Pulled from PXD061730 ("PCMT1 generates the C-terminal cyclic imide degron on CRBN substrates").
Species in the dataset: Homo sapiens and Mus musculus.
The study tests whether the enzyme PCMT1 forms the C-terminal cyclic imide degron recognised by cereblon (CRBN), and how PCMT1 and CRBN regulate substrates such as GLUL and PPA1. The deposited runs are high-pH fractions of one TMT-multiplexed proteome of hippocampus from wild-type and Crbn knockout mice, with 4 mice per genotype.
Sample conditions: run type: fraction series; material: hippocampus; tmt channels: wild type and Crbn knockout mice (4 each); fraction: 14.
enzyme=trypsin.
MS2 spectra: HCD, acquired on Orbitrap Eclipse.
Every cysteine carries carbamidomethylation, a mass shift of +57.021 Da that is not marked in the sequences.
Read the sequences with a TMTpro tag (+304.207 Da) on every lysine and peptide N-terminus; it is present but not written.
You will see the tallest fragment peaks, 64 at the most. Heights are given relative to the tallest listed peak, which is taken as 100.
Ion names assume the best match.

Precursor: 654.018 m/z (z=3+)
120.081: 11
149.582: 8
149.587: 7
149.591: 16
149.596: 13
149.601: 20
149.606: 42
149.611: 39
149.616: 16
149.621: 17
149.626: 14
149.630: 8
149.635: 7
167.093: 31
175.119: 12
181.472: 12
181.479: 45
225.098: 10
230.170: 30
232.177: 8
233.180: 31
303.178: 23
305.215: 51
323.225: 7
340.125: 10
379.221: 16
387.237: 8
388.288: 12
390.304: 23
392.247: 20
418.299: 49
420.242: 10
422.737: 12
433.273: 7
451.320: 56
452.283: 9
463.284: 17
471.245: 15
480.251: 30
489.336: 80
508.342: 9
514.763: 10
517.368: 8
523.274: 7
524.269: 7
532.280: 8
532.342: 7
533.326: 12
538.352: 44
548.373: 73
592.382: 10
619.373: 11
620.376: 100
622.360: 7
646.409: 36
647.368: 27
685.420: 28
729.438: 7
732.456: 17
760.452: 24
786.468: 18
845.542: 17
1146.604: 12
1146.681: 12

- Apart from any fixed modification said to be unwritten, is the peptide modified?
  No, nothing to report.

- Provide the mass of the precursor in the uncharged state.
  1959.032 Da; that is (m/z − 1.00728) times 3.

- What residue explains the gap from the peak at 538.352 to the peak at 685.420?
  The difference is 147.068, which corresponds to phenylalanine (F), residue mass 147.068.

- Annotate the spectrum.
  y1 +K at 451.320 | y2 +S at 538.352 | y3 +F at 685.420 | y4 +T at 786.468 | b1 +I at 418.299 | b2 +A at 489.336 | b3 +M at 620.376 | b4^2+ +H at 379.221 | b5^2+ +S at 422.737 | b6^2+ +D at 480.251 | b6-H2O^2+ at 471.245 | b7-H2O^2+ at 514.763 | a1 at 390.304 | a3 at 592.382 | HSD internal at 340.125 | immonium F at 120.081 | whole tag at 305.215

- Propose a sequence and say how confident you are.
  1. IAMHSDSQTFSK: almost certain, 99%

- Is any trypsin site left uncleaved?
  There are none.

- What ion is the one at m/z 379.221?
  m/z 379.221 is assigned as b4^2+, that is, the first 4 residues (IAMH), charge 2+.

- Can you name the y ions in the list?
  y1, y2, y3 and y4.

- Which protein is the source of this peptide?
  Calpain-7 (CAPN7, Q9Y6W3, Homo sapiens), residues 408 to 419 (other genes whose proteins hold it: 1).